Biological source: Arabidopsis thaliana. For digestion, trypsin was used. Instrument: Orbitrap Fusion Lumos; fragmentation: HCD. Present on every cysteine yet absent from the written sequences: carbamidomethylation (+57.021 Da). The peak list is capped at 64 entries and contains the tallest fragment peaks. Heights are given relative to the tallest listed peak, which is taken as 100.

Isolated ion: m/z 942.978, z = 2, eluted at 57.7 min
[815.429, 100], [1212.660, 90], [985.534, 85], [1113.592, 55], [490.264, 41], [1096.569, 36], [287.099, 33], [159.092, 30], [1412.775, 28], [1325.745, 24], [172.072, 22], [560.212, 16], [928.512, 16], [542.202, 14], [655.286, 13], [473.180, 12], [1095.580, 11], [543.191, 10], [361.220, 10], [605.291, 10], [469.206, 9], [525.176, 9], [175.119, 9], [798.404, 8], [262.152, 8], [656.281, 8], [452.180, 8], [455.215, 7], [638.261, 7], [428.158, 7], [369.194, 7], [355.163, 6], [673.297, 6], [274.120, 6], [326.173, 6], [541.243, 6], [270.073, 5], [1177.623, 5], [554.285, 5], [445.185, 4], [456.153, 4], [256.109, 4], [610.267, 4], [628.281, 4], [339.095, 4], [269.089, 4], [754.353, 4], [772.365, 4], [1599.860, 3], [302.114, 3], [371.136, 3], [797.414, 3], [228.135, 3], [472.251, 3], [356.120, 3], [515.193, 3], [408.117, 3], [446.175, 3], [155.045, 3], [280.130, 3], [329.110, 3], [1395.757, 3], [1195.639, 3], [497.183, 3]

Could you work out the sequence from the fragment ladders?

Precursor m/z 942.978 at 2+ works out to 1883.941 Da neutral mass.

Start at 19.018 (water plus a proton) and follow the y series from the C-terminus:
y1 175.119: +156.101 = R
y2 262.152: +87.033 = S
y3 361.220: +99.068 = V
y4 490.264: +129.044 = E
y5 605.291: +115.027 = D
y7 815.429: +210.138 = perhaps L/I + P (order unknown)
y8 928.512: +113.083 = L/I
y9 985.534: +57.022 = G
y10 1113.592: +128.058 = Q
y11 1212.660: +99.068 = V
y12 1325.745: +113.085 = L/I
y13 1412.775: +87.030 = S
From the end of the y ladder to the whole peptide (MH+): 472.17 = a gap that this step does not resolve

From a start of one proton (1.007), the b ions read from the N-terminal end:
b2 172.072: +171.065 = perhaps G + N (order unknown)
b3 287.099: +115.027 = D
b4 473.180: +186.081 = W
b5 560.212: +87.032 = S
b6 673.297: +113.085 = L/I
b7 772.365: +99.068 = V

What the steps support is {171.065}DWSLVQGL{210.138}DEVSR; they leave the rest open. Each L may be isoleucine.

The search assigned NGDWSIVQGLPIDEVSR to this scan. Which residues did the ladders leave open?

171.065 Da is NG, whose residues add up to 171.064.
210.138 Da is PI, whose residues add up to 210.137.
Whole peptide: calculated 1883.938 Da, measured 1883.941.

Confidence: 99%
Annotated peaks:
- b2-NH3, 155.045
- imm W, 159.092
- b2, 172.072
- y1, 175.119
- VQ internal, 228.135
- WS-H2O internal, 256.109
- y2, 262.152
- b3-H2O, 269.089
- b3-NH3, 270.073
- WS internal, 274.120
- b3, 287.099
- DW internal, 302.114
- PID internal, 326.173
- y3, 361.220
- a4, 445.185
- PIDE internal, 455.215
- b4-NH3, 456.153
- y4-H2O, 472.251
- b4, 473.180
- y4, 490.264
- b5-H2O, 542.202
- PIDEV internal, 554.285
- b5, 560.212
- y5, 605.291
- b6-H2O, 655.286
- b6, 673.297
- b7-H2O, 754.353
- b7, 772.365
- y7-H2O, 797.414
- y7-NH3, 798.404
- y7, 815.429
- y8, 928.512
- y9, 985.534
- y10-H2O, 1095.580
- y10-NH3, 1096.569
- y10, 1113.592
- y11-NH3, 1195.639
- y11, 1212.660
- y12, 1325.745
- y13-NH3, 1395.757
- y13, 1412.775